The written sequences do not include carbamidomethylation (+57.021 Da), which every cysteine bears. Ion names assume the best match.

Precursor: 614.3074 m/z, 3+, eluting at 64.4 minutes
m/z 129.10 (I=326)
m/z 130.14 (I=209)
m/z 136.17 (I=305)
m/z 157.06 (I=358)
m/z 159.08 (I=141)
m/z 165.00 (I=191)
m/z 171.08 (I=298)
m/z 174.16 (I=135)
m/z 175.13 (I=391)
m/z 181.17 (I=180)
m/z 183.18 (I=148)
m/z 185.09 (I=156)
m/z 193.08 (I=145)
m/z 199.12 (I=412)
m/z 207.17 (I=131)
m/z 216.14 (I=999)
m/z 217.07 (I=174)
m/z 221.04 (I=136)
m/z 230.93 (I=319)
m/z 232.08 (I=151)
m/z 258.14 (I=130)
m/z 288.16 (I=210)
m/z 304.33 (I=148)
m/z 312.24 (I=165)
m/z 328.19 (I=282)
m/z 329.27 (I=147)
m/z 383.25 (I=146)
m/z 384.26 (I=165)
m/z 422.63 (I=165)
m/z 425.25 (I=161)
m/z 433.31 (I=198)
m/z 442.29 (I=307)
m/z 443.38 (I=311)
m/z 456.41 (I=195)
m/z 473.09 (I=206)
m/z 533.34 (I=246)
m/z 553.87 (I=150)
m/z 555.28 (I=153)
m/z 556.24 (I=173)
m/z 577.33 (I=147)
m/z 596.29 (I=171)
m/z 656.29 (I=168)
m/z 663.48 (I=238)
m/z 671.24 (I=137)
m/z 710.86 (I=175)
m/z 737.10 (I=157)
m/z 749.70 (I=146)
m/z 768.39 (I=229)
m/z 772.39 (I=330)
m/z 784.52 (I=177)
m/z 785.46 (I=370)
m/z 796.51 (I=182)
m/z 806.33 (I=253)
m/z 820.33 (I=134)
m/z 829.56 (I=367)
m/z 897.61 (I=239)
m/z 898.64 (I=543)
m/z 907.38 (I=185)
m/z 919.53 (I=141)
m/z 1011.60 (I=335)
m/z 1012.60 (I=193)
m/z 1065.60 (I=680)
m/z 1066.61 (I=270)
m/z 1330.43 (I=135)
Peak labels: 383.25 y3; 596.29 y5; 796.51 y7; 456.41 y8++; 1065.60 y10; 533.34 y10++; 749.70 y14++; 806.33 y15++; 230.93 b2; 129.10 y1-H2O; 671.24 b6-H2O or b13-H2O++; 1066.61 y10 isotope
Leading candidate: DDIPTFSPGDTVNVHVK (probable)
Modified residues: none; Formula: C81H125N21O28; Theoretical neutral mass: 1839.9003 Da; Mass error: +0.0 ppm; Intensity explained: 20%; From protein: Large ribosomal subunit protein bL19 (rplS, A0QV42); Protein positions: 14-30

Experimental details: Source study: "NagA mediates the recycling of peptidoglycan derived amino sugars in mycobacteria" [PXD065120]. In terms of species, the sample is from Mycolicibacterium smegmatis. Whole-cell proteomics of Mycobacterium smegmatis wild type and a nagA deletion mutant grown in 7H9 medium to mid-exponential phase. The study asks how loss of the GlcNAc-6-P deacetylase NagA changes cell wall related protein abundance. The sample: material: whole cells; medium: Middlebrook 7H9; time: mid-exponential phase (OD600 0.8); genotype: nagA deletion mutant. Proteins were cut into peptides with trypsin. The spectra were recorded on Orbitrap Fusion. Fragment tolerance: 0.5 m/z.